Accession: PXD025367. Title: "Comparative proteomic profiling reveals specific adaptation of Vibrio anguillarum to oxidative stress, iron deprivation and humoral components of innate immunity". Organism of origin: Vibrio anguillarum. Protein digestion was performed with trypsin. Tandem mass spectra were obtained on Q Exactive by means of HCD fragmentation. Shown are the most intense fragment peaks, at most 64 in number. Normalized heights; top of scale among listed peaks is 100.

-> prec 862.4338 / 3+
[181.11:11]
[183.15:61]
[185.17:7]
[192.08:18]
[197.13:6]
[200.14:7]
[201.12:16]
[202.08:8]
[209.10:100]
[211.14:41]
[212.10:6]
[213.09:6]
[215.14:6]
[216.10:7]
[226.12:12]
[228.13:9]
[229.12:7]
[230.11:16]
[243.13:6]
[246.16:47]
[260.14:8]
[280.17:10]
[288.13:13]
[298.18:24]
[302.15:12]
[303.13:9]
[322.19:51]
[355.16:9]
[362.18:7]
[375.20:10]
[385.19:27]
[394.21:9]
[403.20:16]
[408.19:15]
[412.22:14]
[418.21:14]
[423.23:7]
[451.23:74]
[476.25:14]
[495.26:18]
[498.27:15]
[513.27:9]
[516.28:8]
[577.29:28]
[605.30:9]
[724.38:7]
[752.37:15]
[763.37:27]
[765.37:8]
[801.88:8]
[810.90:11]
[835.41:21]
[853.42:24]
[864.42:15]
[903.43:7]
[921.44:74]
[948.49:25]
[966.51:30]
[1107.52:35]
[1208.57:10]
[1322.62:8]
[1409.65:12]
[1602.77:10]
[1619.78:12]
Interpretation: AHIEPGFTIPLSNTWGTWTTEAR (possible, 50%); else AHIEPGFTIPISNTWGTWTTEAR (possible, 50%)
The sequence fits with Ile and with Leu.
Neutral mass: 2584.280 Da
Explained peaks for the leading candidate:
mz,ion
246.16,y2
375.20,y3
476.25,y4
577.29,y5
763.37,y6
864.42,y7
921.44,y8
1107.52,y9
1208.57,y10
1322.62,y11
1409.65,y12
1619.78,y14
209.10,b2
322.19,b3
451.23,b4
226.12,b4 2+
605.30,b6
752.37,b7
853.42,b8
966.51,b9
230.11,y4-NH3 2+
903.43,y8-H2O
801.88,y14-NH3 2+
835.41,b8-H2O
418.21,b8-H2O 2+
948.49,b9-H2O
181.11,a2
423.23,a4
724.38,a7
183.15,IP-CO internal
197.13,TI-H2O internal
201.12,LS internal
202.08,SN internal
211.14,IP internal
215.14,TI internal
216.10,NT internal
243.13,IE internal
260.14,TW-CO internal
280.17,PLS-H2O internal
288.13,TW internal
298.18,PLS internal
302.15,PGF internal
303.13,SNT internal
403.20,PGFT internal
412.22,PLSN internal
513.27,PLSNT internal
516.28,PGFTI internal